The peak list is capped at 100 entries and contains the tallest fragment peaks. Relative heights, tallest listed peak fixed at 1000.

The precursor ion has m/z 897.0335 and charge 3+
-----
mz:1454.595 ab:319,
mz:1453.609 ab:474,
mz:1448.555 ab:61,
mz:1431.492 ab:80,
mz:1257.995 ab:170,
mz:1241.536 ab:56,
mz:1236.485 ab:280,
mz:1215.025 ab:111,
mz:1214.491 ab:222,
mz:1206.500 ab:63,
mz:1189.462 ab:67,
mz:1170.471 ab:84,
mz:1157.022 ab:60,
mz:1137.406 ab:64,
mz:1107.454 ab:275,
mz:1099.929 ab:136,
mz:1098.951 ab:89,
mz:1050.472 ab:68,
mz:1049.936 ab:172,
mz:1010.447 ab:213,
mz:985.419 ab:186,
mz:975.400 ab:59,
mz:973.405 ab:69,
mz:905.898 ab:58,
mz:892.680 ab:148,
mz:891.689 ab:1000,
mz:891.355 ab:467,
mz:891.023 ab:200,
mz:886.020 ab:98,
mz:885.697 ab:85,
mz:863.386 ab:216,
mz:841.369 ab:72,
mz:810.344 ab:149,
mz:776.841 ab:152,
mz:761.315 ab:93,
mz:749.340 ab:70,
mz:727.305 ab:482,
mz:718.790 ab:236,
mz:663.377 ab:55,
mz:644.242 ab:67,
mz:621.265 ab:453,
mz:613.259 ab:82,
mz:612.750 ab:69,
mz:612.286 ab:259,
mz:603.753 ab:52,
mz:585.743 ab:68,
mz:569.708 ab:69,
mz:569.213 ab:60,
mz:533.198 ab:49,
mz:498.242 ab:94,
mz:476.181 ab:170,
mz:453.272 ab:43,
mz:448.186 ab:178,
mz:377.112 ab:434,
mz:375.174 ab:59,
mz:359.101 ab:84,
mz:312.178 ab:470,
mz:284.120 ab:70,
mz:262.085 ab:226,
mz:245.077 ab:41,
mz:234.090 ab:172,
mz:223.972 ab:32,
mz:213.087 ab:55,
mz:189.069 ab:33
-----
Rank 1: C[Carbamidomethyl]TDVDEC[Carbamidomethyl]KEVPDAC[Carbamidomethyl]FNHNGEHR (prob. 0.99)
Mods: carbamidomethylation on C1, carbamidomethylation on C7 and carbamidomethylation on C14; Molecular formula: C107H161N35O41S3; Monoisotopic mass: 2688.0751 Da; Bond coverage: 17 of 21; Residues the ladder does not order: C1-T2, C7-K8, P11-D12, G19-E20
Peak annotations:
312.178,y2 +HR
498.242,y4 +GE
612.286,y5 +N
749.340,y6 +H
375.174,y6^2+
863.386,y7 +N
1010.447,y8 +F
1170.471,y9 +C[Carbamidomethyl]
585.743,y9^2+
1241.536,y10 +A
621.265,y10^2+
1453.609,y12 +PD
727.305,y12^2+
776.841,y13^2+ +V
841.369,y14^2+ +E
985.419,y16^2+ +C[Carbamidomethyl]K
1049.936,y17^2+ +E
1107.454,y18^2+ +D
1214.491,y20^2+ +DV
262.085,b2 +C[Carbamidomethyl]T
377.112,b3 +D
476.181,b4 +V
1137.406,b9
569.213,b9^2+
1236.485,b10 +V
1448.555,b12 +PD
1189.462,b20^2+
1257.995,b21^2+ +H
612.750,y10-NH3^2+
718.790,y12-NH3^2+
1098.951,y18-NH3^2+
359.101,b3-H2O
234.090,a2
448.186,a4
891.023,prec-H2O^3+
891.355,prec-NH3^3+
213.087,int(PD)
245.077,int(DE)
533.198,int(DEC[Carbamidomethyl]K)
891.689,prec-NH3^3+ iso1

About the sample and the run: Species: Homo sapiens. The sample: material: peripheral blood mononuclear cell nuclear extract; treatment: none (nuclear proteome); extract: nuclear extract, FASP digest; method: label-free, SAX fractionation; fraction: SAX pH 5. How were the ions fragmented? By HCD.